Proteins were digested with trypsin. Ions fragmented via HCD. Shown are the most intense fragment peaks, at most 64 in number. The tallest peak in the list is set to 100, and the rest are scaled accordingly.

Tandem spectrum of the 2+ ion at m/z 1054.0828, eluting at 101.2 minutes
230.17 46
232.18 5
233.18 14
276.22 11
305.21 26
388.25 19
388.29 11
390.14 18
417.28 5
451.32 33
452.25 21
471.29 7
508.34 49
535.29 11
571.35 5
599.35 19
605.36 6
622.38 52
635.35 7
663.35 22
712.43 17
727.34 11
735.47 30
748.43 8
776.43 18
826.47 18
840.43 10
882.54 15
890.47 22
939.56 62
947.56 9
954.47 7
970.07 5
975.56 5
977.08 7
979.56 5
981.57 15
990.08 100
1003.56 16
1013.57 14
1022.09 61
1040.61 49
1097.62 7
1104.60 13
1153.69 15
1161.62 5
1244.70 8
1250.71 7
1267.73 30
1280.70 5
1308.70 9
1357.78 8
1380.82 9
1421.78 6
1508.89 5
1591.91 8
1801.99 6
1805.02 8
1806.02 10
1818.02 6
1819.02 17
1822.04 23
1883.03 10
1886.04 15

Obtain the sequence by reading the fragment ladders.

Given a precursor m/z of 1054.0828 and a charge of 2+, the neutral mass equals 2106.151 Da.

y ladder, starting at 19.018 for water plus a proton, read from the C-terminus:
y1 451.32: +432.30 = K(+304.21)
y2 508.34: +57.02 = G
y3 622.38: +114.04 = N
y4 735.47: +113.09 = L/I
y5 882.54: +147.07 = F
y6 939.56: +57.02 = G
y7 1040.61: +101.05 = T
y8 1153.69: +113.08 = L/I
y9 1267.73: +114.04 = N
y10 1380.82: +113.09 = L/I
y11 1508.89: +128.07 = Q
Last y -> MH+ (whole peptide): 598.27 = tentatively M(+15.99) + M(+15.99), after taking off the terminal +304.21

Start at 1.007 (a proton) and follow the b series from the N-terminus:
b1 452.25: +451.24 = M(+15.99) with the terminal +304.21
b3 727.34: +275.09 = a gap, perhaps M(+15.99) + Q
b4 840.43: +113.09 = L/I
b5 954.47: +114.04 = N

Across the two ladders, b 452.25 to the complement of y 1508.89: 147.03 = M(+15.99)

The matched peptide is [TMTpro]-M[Oxidation]M[Oxidation]QINLTGFLNGK[TMTpro], calculated mass 2106.146 Da. Note that the steps do not separate L from I.

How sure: high
What each peak is: 305.21 (whole tag); 451.32 (y_1); 452.25 (b_1); 508.34 (y_2); 535.29 (b_2-CH4SO); 605.36 (y_3-NH3); 622.38 (y_3); 663.35 (b_3-CH4SO); 727.34 (b_3); 735.47 (y_4); 776.43 (b_4-CH4SO); 840.43 (b_4); 882.54 (y_5); 890.47 (b_5-CH4SO); 939.56 (y_6); 954.47 (b_5); 1003.56 (b_6-CH4SO); 1022.09 (parent-CH4SO 2+); 1040.61 (y_7); 1104.60 (b_7-CH4SO); 1153.69 (y_8); 1161.62 (b_8-CH4SO); 1250.71 (y_9-NH3); 1267.73 (y_9); 1308.70 (b_9-CH4SO); 1380.82 (y_10); 1421.78 (b_10-CH4SO); 1508.89 (y_11); 1591.91 (y_12-CH4SO)